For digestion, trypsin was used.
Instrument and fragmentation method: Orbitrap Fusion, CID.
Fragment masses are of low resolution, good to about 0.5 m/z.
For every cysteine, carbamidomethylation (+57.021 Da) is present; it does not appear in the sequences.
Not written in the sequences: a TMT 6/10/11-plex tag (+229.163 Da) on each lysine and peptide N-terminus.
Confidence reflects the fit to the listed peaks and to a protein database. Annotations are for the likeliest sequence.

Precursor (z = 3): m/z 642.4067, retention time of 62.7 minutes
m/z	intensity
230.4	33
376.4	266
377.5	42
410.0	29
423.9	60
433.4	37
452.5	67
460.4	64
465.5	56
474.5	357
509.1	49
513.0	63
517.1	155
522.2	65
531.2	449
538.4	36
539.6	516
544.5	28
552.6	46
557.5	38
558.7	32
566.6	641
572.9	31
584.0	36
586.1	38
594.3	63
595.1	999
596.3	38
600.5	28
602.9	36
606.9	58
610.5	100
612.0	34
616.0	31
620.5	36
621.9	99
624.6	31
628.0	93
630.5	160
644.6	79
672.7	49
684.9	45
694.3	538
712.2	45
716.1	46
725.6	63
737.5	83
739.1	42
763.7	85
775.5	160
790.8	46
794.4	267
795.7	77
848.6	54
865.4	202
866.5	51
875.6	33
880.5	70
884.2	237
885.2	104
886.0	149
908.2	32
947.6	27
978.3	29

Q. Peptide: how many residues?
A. 12 residues in total.

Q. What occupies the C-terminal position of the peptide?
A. Lysine, K.

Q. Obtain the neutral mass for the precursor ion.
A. It is 1924.198 Da, since (m/z − 1.00728) × 3 gives that value.

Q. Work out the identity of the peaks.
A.
- b8++, 595.1
- b7++, 566.6
- b10++, 694.3
- y2, 539.6
- b6++, 531.2
- b5++, 474.5
- y5, 794.4
- y1, 376.4
- y6, 865.4
- b11++, 775.5
- y10-H2O++, 610.5
- y4, 737.5
- y6 isotope, 866.5
- y1 isotope, 377.5
- y6++, 433.4
- b5, 947.6

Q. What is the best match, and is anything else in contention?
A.
1. KTGTTIAGVVYK [99%]

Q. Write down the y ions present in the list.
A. y1, y2, y4, y5 and y6.

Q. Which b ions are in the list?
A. b5, b6, b7, b8, b10 and b11.

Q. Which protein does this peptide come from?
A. Proteasome subunit beta type-7 (PSMB7, Q99436), residues 41 to 52.